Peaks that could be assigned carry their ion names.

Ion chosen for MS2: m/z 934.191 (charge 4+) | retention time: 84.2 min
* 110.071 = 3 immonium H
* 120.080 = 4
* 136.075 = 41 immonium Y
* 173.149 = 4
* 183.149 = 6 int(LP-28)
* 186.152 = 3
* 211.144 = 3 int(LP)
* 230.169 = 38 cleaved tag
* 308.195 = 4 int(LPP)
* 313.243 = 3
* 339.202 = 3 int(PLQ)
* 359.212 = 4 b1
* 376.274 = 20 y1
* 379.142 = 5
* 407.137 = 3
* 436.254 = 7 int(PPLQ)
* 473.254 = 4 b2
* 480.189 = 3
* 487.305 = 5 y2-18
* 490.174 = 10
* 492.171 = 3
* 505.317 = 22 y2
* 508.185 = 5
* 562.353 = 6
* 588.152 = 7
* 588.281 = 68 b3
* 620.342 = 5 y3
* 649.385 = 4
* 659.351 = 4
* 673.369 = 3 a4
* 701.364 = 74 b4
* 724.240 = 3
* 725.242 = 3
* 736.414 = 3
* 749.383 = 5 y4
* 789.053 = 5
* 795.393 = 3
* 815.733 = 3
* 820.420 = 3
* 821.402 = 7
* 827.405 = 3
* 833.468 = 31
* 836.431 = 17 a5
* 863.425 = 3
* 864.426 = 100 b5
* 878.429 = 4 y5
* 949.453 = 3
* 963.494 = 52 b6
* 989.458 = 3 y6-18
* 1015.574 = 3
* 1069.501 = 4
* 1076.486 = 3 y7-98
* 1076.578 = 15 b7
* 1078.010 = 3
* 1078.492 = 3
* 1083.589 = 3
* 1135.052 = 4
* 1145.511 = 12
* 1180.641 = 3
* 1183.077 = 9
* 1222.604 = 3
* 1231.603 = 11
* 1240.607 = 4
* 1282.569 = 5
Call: [+229.1629]-ENDLYVLPPLQEEEK[+229.1629]HS[+79.9663]S[+79.9663]EEEDEK[+229.1629] - very high, 99%
Molecular formula: C147[13C]12H250N33[15N]3O62P2
Calculated monoisotopic mass: 3732.7305 Da
Bond coverage: 12 of 23
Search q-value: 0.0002
Source protein: DNA excision repair protein ERCC-5 (ERCC5, P28715)
Precursor neutral mass: 3732.735 Da
Order not shown by the fragments: P8-E19

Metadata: The origin of the sample is Homo sapiens. Sample conditions: material: biliary tract cancer cells; strain: KKU-100; time: 15 min; extract: Fe(III)-IMAC phosphopeptide enrichment. Digest: trypsin. Spectra were acquired on Q Exactive.